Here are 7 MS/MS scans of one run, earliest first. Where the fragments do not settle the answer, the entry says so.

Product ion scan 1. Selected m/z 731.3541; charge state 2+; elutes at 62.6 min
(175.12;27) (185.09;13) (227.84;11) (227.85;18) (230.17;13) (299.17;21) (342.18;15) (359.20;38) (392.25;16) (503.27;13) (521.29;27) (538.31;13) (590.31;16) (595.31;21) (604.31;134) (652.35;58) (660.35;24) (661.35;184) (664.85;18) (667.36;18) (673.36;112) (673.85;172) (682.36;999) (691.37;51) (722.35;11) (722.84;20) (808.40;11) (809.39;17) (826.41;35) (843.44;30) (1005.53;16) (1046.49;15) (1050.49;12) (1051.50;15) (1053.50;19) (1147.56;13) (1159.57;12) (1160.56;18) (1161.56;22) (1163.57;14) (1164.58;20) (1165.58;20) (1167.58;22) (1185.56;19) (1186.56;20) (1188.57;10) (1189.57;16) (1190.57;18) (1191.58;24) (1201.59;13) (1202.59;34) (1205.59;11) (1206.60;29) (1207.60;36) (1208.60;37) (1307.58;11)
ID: [TMTpro]-SES[Phospho]TSARPSR [0.50]; else [TMTpro]-SESTS[Phospho]ARPSR [0.30]; else [TMTpro]-SEST[Phospho]SARPSR [0.20]
These differ only in where the modification sits.
What each peak is (first sequence):
- 175.12: y1
- 359.20: y3
- 392.25: b1
- 521.29: b2
- 342.18: y3-NH3
- 843.44: y8-H3PO4
- 590.31: b3-H3PO4
- 691.37: b4-H3PO4
- 1005.53: b7-H3PO4
- 503.27: b7-H3PO4++
- 595.31: b9-H3PO4++
- 682.36: precursor-H3PO4++
- 722.35: precursor-H2O++
- 722.84: precursor-NH3++
- 185.09: int(PS)

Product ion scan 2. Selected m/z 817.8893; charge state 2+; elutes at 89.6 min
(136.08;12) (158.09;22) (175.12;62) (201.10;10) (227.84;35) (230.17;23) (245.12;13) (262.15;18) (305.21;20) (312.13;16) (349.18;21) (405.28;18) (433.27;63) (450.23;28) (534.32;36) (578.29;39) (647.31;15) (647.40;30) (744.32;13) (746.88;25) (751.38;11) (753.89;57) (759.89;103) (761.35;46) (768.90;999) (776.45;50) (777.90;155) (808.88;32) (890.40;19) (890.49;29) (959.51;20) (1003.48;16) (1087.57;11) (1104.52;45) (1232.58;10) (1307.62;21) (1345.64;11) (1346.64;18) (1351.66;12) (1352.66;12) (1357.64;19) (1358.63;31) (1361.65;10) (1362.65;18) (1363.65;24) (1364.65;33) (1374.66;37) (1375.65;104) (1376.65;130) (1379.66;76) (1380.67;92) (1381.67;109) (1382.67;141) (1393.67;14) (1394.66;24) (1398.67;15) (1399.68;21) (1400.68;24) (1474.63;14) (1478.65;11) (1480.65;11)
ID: [TMTpro]-QTLENS[Phospho]QTSSR [0.99]
Matched intensity: 52%; Bond coverage: 10 of 10; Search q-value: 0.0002
What each peak is:
- 175.12: y1
- 262.15: y2
- 349.18: y3
- 450.23: y4
- 578.29: y5
- 433.27: b1
- 534.32: b2
- 647.40: b3
- 776.45: b4
- 890.49: b5
- 158.09: y1-NH3
- 245.12: y2-NH3
- 647.31: y6-H3PO4
- 761.35: y7-H3PO4
- 890.40: y8-H3PO4
- 1003.48: y9-H3PO4
- 1104.52: y10-H3PO4
- 959.51: b6-H3PO4
- 1087.57: b7-H3PO4
- 405.28: a1
- 768.90: precursor-H3PO4++
- 808.88: precursor-H2O++
- 305.21: whole tag

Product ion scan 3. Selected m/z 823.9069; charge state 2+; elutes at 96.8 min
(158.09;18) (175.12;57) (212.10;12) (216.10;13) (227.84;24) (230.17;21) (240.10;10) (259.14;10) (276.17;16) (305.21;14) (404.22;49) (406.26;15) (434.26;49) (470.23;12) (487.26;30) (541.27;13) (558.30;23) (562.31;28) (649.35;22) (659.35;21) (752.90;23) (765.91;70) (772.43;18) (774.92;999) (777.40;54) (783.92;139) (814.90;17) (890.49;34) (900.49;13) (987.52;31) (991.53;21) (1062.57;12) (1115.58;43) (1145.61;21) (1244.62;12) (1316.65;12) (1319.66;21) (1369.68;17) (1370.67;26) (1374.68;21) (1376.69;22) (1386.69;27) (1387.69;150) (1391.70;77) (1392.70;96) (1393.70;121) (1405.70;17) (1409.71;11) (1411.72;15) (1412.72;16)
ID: [TMTpro]-EQSQLTAT[Phospho]QTR [0.99]
Matched intensity: 62%; Bond coverage: 10 of 10; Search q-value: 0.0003
What each peak is:
- 175.12: y1
- 276.17: y2
- 404.22: y3
- 434.26: b1
- 562.31: b2
- 649.35: b3
- 777.40: b4
- 890.49: b5
- 991.53: b6
- 1062.57: b7
- 158.09: y1-NH3
- 259.14: y2-NH3
- 487.26: y4-H3PO4
- 558.30: y5-H3PO4
- 659.35: y6-H3PO4
- 772.43: y7-H3PO4
- 900.49: y8-H3PO4
- 987.52: y9-H3PO4
- 1115.58: y10-H3PO4
- 1145.61: b8-H3PO4
- 406.26: a1
- 774.92: precursor-H3PO4++
- 814.90: precursor-H2O++
- 216.10: int(QS)
- 305.21: whole tag

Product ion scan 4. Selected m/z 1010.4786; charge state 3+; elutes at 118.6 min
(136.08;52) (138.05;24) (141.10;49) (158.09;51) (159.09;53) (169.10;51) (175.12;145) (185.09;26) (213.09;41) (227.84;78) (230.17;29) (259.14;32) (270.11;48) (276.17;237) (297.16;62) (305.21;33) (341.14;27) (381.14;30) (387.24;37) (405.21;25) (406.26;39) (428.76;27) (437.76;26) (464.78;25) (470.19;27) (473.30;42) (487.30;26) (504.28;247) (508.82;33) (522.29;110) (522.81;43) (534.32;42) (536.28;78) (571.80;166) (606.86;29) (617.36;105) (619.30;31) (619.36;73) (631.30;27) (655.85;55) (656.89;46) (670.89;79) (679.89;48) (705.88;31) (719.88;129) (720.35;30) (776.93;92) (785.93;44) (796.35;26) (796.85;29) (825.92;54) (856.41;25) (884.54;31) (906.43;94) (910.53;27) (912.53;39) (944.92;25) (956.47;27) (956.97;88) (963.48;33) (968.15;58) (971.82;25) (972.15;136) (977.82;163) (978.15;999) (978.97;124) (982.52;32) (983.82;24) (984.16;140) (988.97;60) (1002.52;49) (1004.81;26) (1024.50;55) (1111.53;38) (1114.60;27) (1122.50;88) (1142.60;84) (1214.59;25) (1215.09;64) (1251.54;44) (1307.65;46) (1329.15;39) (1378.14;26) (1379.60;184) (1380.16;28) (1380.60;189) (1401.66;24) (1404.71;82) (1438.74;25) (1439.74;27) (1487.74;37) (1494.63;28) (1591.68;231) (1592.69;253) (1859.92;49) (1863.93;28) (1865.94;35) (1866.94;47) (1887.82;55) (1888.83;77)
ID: [TMTpro]-RRSS[Phospho]TVAPAQPDGAESEWTDVETR [0.55]; else [TMTpro]-RRS[Phospho]STVAPAQPDGAESEWTDVETR [0.40]
These differ only in where the modification sits.
What each peak is (first sequence):
- 175.12: y1
- 276.17: y2
- 405.21: y3
- 504.28: y4
- 619.30: y5
- 720.35: y6
- 906.43: y7
- 1122.50: y9
- 1251.54: y10
- 1379.60: y12
- 1494.63: y13
- 1591.68: y14
- 796.35: y14++
- 1887.82: y17
- 536.28: b6++
- 1142.60: b7
- 571.80: b7++
- 655.85: b9++
- 1438.74: b10
- 719.88: b10++
- 825.92: b12++
- 158.09: y1-NH3
- 259.14: y2-NH3
- 387.24: b4-H3PO4++
- 437.76: b5-H3PO4++
- 487.30: b6-H3PO4++
- 522.81: b7-H3PO4++
- 606.86: b9-H3PO4++
- 670.89: b10-H3PO4++
- 776.93: b12-H3PO4++
- 988.97: b16-H2O++
- 1214.59: b20-H3PO4++
- 1114.60: a7
- 977.82: precursor-H3PO4+++
- 1004.81: precursor-NH3+++
- 270.11: int(PDG)
- 297.16: int(PAQ)
- 341.14: int(QPD)
- 470.19: int(PDGAE)
- 159.09: immonium W
- 305.21: whole tag
- 796.85: y14++ isotope
- 1215.09: b20-H3PO4++ isotope
- 1380.60: y12 isotope
- 1439.74: b10 isotope
- 1592.69: y14 isotope
- 1888.83: y17 isotope

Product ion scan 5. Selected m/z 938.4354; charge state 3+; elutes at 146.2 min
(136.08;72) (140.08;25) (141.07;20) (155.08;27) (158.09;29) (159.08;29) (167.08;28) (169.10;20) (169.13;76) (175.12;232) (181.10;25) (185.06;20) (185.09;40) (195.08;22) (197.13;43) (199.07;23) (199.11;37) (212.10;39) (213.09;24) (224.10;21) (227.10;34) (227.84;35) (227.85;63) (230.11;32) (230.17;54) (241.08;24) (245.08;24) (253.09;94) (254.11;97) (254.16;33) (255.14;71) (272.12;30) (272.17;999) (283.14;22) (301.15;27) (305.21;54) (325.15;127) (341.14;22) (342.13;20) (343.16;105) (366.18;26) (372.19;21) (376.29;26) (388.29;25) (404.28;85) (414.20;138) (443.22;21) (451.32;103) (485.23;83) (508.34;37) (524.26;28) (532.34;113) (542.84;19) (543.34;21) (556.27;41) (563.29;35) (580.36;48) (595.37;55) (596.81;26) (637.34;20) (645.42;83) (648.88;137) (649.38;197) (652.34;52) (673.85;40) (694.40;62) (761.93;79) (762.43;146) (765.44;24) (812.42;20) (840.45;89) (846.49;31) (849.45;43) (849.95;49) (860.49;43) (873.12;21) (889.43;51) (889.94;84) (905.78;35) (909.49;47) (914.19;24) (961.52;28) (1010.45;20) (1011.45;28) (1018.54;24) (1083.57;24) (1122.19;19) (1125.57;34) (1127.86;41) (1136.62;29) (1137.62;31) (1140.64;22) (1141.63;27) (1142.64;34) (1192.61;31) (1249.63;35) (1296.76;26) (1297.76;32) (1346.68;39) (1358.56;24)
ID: [Acetyl]-AASAAAASAAAASAASGS[Phospho]PGPGEGSAGGEK[TMTpro] [0.60]; else [Acetyl]-AASAAAASAAAASAAS[Phospho]GSPGPGEGSAGGEK[TMTpro] [0.15]; else [Acetyl]-AASAAAASAAAAS[Phospho]AASGSPGPGEGSAGGEK[TMTpro] [0.10]
These differ only in where the modification sits.
What each peak is (first sequence):
- 451.32: y1
- 580.36: y2
- 694.40: y4
- 765.44: y5
- 909.49: y7
- 1192.61: y10
- 596.81: y10++
- 1249.63: y11
- 1346.68: y12
- 673.85: y12++
- 185.09: b2
- 272.12: b3
- 343.16: b4
- 414.20: b5
- 485.23: b6
- 556.27: b7
- 167.08: b2-H2O
- 254.11: b3-H2O
- 325.15: b4-H2O
- 905.78: precursor-H3PO4+++
- 212.10: int(GPG)
- 230.11: int(ASA)
- 301.15: int(ASAA)
- 341.14: int(GPGE)
- 305.21: whole tag

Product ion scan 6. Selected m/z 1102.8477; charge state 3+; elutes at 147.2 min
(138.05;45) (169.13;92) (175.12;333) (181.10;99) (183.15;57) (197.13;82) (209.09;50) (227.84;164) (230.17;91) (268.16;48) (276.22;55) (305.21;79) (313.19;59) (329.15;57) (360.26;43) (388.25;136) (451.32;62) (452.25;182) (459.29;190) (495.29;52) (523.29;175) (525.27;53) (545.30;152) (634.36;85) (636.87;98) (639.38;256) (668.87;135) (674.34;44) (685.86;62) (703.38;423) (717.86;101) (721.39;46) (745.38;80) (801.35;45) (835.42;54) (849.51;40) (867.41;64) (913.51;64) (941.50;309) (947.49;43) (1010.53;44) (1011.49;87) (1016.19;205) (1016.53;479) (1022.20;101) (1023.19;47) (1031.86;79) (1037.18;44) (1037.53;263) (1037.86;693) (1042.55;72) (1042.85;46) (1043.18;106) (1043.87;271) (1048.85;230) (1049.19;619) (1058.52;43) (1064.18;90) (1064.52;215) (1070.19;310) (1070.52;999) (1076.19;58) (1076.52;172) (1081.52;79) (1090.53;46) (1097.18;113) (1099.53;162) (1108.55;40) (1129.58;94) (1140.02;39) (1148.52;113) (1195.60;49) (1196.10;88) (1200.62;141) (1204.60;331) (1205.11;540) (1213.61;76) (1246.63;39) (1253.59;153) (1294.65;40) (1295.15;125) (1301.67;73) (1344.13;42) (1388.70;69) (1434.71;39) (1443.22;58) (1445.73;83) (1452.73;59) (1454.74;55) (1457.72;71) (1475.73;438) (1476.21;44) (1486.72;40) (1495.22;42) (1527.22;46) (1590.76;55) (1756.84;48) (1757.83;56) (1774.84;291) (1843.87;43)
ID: [TMTpro]-M[Oxidation]APT[Phospho]PIPTRS[Phospho]PSDSSTASTPVAEQIER [0.98]
Matched intensity: 52%; Bond coverage: 18 of 26
What each peak is:
- 175.12: y1
- 545.30: y4
- 674.34: y5
- 745.38: y6
- 941.50: y8
- 1042.55: y9
- 1129.58: y10
- 1200.62: y11
- 1301.67: y12
- 1388.70: y13
- 1475.73: y14
- 1590.76: y15
- 1774.84: y17
- 1148.52: y21++
- 1253.59: y23++
- 452.25: b1
- 523.29: b2
- 801.35: b4
- 1011.49: b6
- 1108.55: b7
- 1457.72: y14-H2O
- 1756.84: y17-H2O
- 1843.87: y18-H3PO4
- 1099.53: y21-H3PO4++
- 1140.02: y21-NH3++
- 1204.60: y23-H3PO4++
- 459.29: b2-CH4SO
- 703.38: b4-H3PO4
- 913.51: b6-H3PO4
- 947.49: b6-CH4SO
- 1090.53: b7-H2O
- 634.36: b9-H3PO4++
- 1434.71: b10-H3PO4
- 717.86: b10-H3PO4++
- 867.41: b13-H3PO4++
- 495.29: a2
- 1070.19: precursor-H3PO4+++
- 1081.52: precursor-CH4SO+++
- 1097.18: precursor-NH3+++
- 268.16: int(PVA)
- 329.15: int(AEQ)
- 525.27: int(PVAEQ)
- 305.21: whole tag
- 1070.52: precursor-H3PO4+++ isotope
- 1205.11: y23-H3PO4++ isotope
- 1757.83: y17-H2O isotope

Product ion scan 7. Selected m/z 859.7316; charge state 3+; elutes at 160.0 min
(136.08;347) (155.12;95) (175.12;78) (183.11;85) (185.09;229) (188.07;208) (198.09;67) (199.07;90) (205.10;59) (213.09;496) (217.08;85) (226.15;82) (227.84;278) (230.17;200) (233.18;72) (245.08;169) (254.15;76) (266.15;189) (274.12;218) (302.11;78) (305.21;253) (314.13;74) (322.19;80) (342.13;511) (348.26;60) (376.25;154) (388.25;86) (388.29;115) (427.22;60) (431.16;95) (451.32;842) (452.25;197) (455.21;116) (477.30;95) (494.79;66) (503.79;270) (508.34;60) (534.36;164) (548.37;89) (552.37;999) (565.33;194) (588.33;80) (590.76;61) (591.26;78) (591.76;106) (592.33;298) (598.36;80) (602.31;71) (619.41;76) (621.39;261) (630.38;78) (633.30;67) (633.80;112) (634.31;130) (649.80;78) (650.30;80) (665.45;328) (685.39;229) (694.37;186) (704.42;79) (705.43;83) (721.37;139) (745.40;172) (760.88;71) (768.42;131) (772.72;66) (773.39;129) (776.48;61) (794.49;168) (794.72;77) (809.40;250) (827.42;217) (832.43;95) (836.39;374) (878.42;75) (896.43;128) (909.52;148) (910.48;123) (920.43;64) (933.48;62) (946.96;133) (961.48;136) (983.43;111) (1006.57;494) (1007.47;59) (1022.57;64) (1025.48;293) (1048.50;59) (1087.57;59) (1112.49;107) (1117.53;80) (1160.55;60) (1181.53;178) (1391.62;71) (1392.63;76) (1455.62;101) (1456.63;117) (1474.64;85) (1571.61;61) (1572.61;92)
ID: [TMTpro]-M[Oxidation]LEDSESS[Phospho]YEPDELTK[TMTpro] [0.75]; else [TMTpro]-M[Oxidation]LEDSES[Phospho]SYEPDELTK[TMTpro] [0.20]
These differ only in where the modification sits.
What each peak is (first sequence):
- 451.32: y1
- 552.37: y2
- 665.45: y3
- 794.49: y4
- 909.52: y5
- 1006.57: y6
- 503.79: y6++
- 452.25: b1
- 565.33: b2
- 694.37: b3
- 809.40: b4
- 896.43: b5
- 1025.48: b6
- 1571.61: b10
- 534.36: y2-H2O
- 776.48: y4-H2O
- 494.79: y6-H2O++
- 630.38: b3-CH4SO
- 745.40: b4-CH4SO
- 878.42: b5-H2O
- 961.48: b6-CH4SO
- 1007.47: b6-H2O
- 1181.53: b8-H3PO4
- 342.13: int(EPD)
- 455.21: int(PDEL)
- 136.08: immonium Y
- 305.21: whole tag
- 1572.61: b10 isotope

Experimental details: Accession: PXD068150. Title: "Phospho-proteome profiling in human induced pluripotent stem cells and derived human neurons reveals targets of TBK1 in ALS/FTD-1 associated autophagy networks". Origin (species): Homo sapiens. The sample: method: TMTpro 18-plex, Orbitrap HCD MS2. Proteins were cut into peptides with trypsin. The data were collected using HCD fragmentation.